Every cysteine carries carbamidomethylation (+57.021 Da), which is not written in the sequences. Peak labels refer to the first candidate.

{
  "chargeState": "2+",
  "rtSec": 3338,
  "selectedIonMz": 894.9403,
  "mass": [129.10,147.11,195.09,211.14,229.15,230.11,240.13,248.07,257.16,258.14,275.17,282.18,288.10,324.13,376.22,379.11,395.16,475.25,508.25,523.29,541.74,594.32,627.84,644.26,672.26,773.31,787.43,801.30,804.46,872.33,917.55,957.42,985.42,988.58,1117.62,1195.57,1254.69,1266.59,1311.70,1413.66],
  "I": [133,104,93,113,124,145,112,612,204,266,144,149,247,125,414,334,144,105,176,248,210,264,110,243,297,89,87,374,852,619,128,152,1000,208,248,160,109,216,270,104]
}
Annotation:
| m/z | ion |
|---|---|
| 129.10 | y1-H2O+ |
| 147.11 | y1+ |
| 195.09 | internal GH |
| 211.14 | internal LP |
| 230.11 | internal TQ |
| 248.07 | b2+ |
| 257.16 | y2-H2O+ |
| 258.14 | y2-NH3+ |
| 275.17 | y2+ |
| 282.18 | internal ALP |
| 324.13 | internal GHE |
| 376.22 | y3+ |
| 379.11 | b3+ |
| 395.16 | internal GHEA |
| 523.29 | y4+ |
| 541.74 | b10++ |
| 594.32 | y5+ |
| 627.84 | y11++ |
| 644.26 | a6+ |
| 672.26 | b6+ |
| 773.31 | a7+ |
| 787.43 | y7-NH3+ |
| 801.30 | b7+ |
| 804.46 | y7+ |
| 872.33 | b8+ |
| 917.55 | y8+ |
| 985.42 | b9+ |
| 988.58 | y9+ |
| 1117.62 | y10+ |
| 1254.69 | y11+ |
| 1266.59 | b12+ |
| 1311.70 | y12+ |
| 1413.66 | b13+ |
Assignment: SCMVGHEALPLAFTQK (prob. 99%)
PTMs: only the fixed ones
Chemical formula: C78H125N21O23S2
Monoisotopic mass: 1787.8699 Da
Intensity explained: 89%
Cleavages seen: 14 of 15
Measured neutral mass: 1787.866 Da

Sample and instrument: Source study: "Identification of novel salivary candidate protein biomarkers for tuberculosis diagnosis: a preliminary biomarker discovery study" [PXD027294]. Source organism: Homo sapiens. Saliva from people presenting with symptoms suggestive of tuberculosis was profiled by label-free shotgun proteomics to find candidate diagnostic protein biomarkers. Eleven confirmed TB cases were age-matched with eleven patients with other respiratory diseases, and pooled TB and non-TB samples were also run. Recorded for this sample: material: saliva. Proteins were cut into peptides with trypsin. Recorded with HCD fragmentation (instrument: Q Exactive).